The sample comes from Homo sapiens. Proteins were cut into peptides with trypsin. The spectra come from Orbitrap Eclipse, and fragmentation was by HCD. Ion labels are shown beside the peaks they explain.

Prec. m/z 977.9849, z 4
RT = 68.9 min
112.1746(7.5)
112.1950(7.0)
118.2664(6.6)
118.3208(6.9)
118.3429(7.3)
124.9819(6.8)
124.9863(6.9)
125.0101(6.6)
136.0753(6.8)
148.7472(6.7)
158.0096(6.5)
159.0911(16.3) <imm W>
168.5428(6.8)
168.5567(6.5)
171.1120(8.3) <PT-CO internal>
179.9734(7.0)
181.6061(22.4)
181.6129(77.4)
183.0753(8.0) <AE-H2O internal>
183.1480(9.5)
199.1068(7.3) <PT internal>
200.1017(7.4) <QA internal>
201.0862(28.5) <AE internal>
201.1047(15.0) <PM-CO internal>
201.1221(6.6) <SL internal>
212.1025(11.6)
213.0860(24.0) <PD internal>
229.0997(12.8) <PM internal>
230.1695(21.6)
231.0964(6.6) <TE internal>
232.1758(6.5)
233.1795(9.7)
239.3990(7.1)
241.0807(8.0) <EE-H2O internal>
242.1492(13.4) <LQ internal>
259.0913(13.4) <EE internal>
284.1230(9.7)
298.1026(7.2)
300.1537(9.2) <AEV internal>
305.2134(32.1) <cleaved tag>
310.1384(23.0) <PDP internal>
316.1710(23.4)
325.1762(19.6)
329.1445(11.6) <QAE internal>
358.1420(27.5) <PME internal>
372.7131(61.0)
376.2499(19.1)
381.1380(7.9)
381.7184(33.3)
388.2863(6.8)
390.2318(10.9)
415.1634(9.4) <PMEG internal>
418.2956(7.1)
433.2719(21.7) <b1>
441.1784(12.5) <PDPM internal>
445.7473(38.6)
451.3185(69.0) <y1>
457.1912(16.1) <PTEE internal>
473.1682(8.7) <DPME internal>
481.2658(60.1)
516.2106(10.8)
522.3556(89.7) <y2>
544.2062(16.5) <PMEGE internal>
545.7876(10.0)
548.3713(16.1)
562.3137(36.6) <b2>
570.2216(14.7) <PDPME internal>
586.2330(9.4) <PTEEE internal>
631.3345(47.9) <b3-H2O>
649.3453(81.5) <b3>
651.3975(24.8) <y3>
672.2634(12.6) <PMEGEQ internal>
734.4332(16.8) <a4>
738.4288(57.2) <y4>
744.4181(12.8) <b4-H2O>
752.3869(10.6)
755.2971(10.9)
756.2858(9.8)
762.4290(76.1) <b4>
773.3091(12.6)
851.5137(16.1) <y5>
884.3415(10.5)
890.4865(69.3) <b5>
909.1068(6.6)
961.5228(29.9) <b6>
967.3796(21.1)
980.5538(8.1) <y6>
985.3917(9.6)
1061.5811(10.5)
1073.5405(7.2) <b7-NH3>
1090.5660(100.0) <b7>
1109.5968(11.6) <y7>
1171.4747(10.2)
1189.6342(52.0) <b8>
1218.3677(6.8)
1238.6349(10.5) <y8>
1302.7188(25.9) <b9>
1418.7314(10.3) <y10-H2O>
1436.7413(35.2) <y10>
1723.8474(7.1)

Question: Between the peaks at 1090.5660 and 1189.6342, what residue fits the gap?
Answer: Spacing 99.0682 -> valine (V), residue mass 99.0684.

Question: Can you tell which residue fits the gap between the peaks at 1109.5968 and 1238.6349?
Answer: Observed difference: 129.0381. Matching residue: glutamate (E). Residue mass: 129.0426.

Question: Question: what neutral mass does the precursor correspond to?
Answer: Using (m/z − 1.00728) × 4, the mass is 3907.910 Da.

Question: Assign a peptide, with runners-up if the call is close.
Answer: (tmtpro)-QESLQAEVIPDPMEGEQTWPTEEELSEAK(tmtpro)
Conf.: 99%

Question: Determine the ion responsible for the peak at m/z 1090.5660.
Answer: Ion b7 is the peak at m/z 1090.5660: the first 7 residues (QESLQAE), charge 1+.